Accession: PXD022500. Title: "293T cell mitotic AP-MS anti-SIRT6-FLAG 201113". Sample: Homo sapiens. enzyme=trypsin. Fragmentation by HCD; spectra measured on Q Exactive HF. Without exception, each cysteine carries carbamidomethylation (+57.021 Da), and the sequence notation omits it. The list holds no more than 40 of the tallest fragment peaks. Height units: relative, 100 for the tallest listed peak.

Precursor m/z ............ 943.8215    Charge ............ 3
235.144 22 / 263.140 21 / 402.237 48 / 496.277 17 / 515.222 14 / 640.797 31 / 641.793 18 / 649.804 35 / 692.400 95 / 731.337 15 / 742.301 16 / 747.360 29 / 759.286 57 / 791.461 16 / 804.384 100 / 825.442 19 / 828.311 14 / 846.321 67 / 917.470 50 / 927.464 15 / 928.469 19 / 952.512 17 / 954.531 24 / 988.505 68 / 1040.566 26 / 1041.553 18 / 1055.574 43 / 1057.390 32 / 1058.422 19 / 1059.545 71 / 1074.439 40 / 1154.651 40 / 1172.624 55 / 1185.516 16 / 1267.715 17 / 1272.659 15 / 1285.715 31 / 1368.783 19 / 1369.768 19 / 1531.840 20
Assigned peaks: 235.14 = internal YV-CO; 263.14 = internal YV; 496.28 = y4; 515.22 = b4; 640.80 = b11-H2O 2+; 649.80 = b11 2+; 692.40 = y6; 731.34 = b12 2+; 759.29 = b6; 791.46 = y7; 828.31 = b7-H2O; 846.32 = b7; 954.53 = y8; 1055.57 = y9; 1154.65 = y10; 1185.52 = b10; 1267.72 = y11; 1368.78 = y12; 1531.84 = y13
Peptide call: RNEDEDSPNKLYTLVTYVPVTTFK
Conf.: 0.99
Modifications: none
Formula: C127H197N31O42
Precursor mass error: +6.9 ppm
Explained intensity: 45%
Bonds covered: 13 of 23
Protein: Large ribosomal subunit protein eL31 (RPL31, P62899)
Location: 92-115
Observed mass: 2828.443 Da
Residues whose order the peaks leave open: R1-D4, E5-D6, P8-K10, P19-V20, T21-K24